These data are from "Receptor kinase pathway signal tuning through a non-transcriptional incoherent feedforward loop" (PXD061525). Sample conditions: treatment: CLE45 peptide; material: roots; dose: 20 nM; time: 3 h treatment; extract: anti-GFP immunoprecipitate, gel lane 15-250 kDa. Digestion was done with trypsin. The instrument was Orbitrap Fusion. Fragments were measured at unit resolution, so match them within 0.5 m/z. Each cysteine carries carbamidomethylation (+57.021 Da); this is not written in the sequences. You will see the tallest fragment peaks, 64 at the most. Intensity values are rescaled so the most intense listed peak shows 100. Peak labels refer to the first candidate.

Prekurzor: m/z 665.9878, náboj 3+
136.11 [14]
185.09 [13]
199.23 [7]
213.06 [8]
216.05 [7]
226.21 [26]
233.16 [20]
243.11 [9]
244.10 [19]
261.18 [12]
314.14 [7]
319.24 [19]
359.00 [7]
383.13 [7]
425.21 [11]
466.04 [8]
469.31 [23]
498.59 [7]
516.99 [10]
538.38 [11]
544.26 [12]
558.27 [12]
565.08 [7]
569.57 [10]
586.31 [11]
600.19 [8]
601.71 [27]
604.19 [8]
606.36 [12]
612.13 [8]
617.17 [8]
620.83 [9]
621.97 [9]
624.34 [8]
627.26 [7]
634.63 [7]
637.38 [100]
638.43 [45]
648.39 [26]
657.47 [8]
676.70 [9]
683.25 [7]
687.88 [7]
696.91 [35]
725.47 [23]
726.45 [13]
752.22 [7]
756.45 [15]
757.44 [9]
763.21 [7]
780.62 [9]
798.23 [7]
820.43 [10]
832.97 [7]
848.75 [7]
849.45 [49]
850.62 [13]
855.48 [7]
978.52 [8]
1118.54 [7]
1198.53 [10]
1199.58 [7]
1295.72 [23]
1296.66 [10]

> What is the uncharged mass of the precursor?
1994.942 Da = 3 × (m/z − 1.00728).

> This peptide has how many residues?
19 residues long.

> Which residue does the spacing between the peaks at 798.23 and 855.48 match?
The interval measures 57.25 and matches glycine (G), residue mass 57.02.

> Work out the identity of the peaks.
244.10 y2 +PK, 469.31 y4 +PK, 637.38 y6 +PA, 319.24 y6++, 849.45 y8 +PD, 425.21 y8++, 978.52 y9 +E, 1198.53 y11 +GY, 1295.72 y12 +P, 648.39 y12++, 696.91 y13++ +P, 725.47 y14++ +G, 832.97 y16++ +SQ, 261.18 b2 +EM, 604.19 b6, 798.23 b8 +PP, 855.48 b9 +G, 687.88 y13-H2O++, 780.62 y15-H2O++, 243.11 b2-H2O, 314.14 b3-H2O, 586.31 b6-H2O, 683.25 b7-H2O, 233.16 a2, 136.11 imm Y, 638.43 y6 iso1, 850.62 y8 iso1, 1199.58 y11 iso1, 1296.66 y12 iso1

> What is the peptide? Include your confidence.
EMASQGPPGYEPDPAPKPK
Match probability: 99%